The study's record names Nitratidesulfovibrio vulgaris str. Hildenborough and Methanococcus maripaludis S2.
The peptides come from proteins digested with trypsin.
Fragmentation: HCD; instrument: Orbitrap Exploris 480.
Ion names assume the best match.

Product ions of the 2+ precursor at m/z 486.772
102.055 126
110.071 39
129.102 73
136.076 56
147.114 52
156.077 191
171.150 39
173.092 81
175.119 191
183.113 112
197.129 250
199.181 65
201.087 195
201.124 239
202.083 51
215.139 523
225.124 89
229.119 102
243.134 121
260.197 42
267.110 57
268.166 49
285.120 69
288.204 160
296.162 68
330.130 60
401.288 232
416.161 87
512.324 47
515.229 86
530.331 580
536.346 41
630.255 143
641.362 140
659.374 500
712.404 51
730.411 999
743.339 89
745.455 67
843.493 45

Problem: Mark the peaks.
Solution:
mz,ion
102.055,a1
173.092,internal AE-CO
175.119,y1
201.087,internal AE
215.139,a2
225.124,b2-H2O
243.134,b2
288.204,y2
296.162,b3-H2O
330.130,internal AEE
401.288,y3
512.324,y4-H2O
530.331,y4
641.362,y5-H2O
659.374,y5
712.404,y6-H2O
730.411,y6
843.493,y7

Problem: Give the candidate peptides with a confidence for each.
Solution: ELAEEIIR
Confidence: 99%

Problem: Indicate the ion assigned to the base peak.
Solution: What appears at m/z 730.411 is y6, namely the last 6 residues (AEEIIR), charge 1+.

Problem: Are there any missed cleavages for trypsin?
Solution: There are none.